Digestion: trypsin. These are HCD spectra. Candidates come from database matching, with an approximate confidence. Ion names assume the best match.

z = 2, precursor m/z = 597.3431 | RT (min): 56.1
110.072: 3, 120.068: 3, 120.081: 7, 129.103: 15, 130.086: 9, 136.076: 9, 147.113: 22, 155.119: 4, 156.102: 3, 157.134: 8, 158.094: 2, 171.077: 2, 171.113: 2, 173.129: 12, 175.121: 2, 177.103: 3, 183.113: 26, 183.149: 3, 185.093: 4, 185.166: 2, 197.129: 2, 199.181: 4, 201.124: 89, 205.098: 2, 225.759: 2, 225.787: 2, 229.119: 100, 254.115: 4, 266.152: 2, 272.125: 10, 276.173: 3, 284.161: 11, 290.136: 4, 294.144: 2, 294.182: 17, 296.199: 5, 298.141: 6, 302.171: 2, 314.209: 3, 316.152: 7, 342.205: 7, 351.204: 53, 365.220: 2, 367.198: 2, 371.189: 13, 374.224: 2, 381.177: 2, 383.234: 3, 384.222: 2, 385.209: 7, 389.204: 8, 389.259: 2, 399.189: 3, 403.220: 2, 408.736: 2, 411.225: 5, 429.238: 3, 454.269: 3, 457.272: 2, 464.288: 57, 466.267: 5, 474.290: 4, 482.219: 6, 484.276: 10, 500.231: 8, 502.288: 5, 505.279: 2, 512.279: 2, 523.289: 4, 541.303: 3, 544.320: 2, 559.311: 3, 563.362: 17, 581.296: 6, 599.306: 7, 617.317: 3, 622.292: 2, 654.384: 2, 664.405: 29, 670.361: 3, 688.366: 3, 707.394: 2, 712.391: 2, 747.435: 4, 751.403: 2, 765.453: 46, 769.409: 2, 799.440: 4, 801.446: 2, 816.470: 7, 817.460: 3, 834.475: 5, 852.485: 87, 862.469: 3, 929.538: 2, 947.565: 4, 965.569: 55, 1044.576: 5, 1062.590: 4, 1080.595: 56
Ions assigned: [(120.081, "Imm-F"), (129.103, "y1-18"), (130.086, "y1-17"), (147.113, "y1"), (171.113, "int. LG"), (177.103, "int. GF-28"), (201.124, "a2"), (205.098, "int. GF"), (229.119, "b2"), (272.125, "int. STT-18"), (276.173, "y2-18"), (284.161, "int. LST-18"), (290.136, "int. STT"), (294.182, "y2"), (298.141, "int. DLS-18"), (302.171, "int. LST"), (314.209, "a3"), (316.152, "int. DLS"), (342.205, "b3"), (351.204, "y3"), (374.224, "y7-18^2+"), (383.234, "y7^2+"), (389.204, "int. STTV"), (403.220, "int. LSTT"), (411.225, "b4-18"), (429.238, "b4"), (464.288, "y4"), (563.362, "y5"), (664.405, "y6"), (712.391, "b7-18"), (747.435, "y7-18"), (765.453, "y7"), (834.475, "y8-18"), (852.485, "y8"), (947.565, "y9-18"), (965.569, "y9"), (1062.590, "y10-18"), (1080.595, "y10")]
Ranking:
1) IDLSTTVLGFK [confident]
PTMs: none
Molecular formula: C55H92N12O17
Calculated mass: 1192.6703 Da
Error: +1.1 ppm